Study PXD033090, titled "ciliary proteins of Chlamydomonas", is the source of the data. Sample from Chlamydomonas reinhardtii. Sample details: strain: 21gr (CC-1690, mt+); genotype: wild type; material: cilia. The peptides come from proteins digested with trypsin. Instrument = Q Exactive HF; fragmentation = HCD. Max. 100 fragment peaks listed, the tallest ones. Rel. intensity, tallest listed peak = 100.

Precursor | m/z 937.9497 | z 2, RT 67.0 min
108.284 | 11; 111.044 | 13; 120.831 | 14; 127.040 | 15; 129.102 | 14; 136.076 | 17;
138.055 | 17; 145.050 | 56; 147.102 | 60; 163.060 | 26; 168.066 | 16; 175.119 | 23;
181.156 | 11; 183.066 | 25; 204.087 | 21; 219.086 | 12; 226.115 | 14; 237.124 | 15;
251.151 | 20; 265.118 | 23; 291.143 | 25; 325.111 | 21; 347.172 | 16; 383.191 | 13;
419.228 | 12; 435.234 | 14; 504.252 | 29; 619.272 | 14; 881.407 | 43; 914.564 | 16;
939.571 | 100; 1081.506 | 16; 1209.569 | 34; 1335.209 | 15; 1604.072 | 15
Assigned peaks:
175.119 → y1 +R
504.252 → y4 +NTN
619.272 → y5 +D
1081.506 → y9
1209.569 → y10 +Q
265.118 → b2 +TY
881.407 → b9
237.124 → a2
136.076 → imm. Y
Likeliest peptide: TYTGGSVQSIYVDNTNR [fairly high, 90%]
PTMs: none
Calculated monoisotopic mass: 1873.8806 Da
Error: +2.3 ppm
Share of listed intensity explained: 27%
Bonds covered: 7 of 16
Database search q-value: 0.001
Cleavage: one end was not made by the enzyme
Order not fixed by the main ion series: T1-Y2, T3-V7, I10-V12, N14-N16